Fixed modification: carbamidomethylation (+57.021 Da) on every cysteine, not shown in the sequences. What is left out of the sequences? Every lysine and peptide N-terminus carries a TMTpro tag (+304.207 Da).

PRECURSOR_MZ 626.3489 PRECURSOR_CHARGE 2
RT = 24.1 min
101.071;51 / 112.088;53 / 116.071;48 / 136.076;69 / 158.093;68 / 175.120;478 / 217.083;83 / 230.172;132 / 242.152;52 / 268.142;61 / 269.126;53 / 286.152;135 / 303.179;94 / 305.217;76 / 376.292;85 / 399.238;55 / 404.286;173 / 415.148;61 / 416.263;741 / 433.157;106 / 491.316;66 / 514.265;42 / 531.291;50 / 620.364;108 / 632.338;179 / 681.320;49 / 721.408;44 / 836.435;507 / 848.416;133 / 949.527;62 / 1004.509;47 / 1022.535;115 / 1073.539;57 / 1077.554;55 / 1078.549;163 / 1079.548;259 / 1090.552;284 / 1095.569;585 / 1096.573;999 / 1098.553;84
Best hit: VSETDIQR, high
PTMs: only the fixed ones | Theoretical neutral mass: 1250.6791 Da | Mass error: +3.3 ppm | Intensity explained: 52% | Cleavages seen: 7 of 7
Interpreted peaks: 175.120 y1+; 303.179 y2+; 416.263 y3+; 531.291 y4+; 632.338 y5+; 848.416 y7+; 404.286 b1+; 491.316 b2+; 620.364 b3+; 721.408 b4+; 836.435 b5+; 949.527 b6+; 158.093 y1-NH3+; 286.152 y2-NH3+; 399.238 y3-NH3+; 514.265 y4-NH3+; 376.292 a1+; 217.083 SE internal; 242.152 IQ internal; 433.157 SETD internal; 101.071 Q immonium; 112.088 R-NH3 immonium; 305.217 cleaved tag

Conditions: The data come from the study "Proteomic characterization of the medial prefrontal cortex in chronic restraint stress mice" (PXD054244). The sample material stems from Mus musculus. The sample: material: medial prefrontal cortex. The peptides result from digestion with trypsin. Acquisition was done on Orbitrap Fusion Lumos.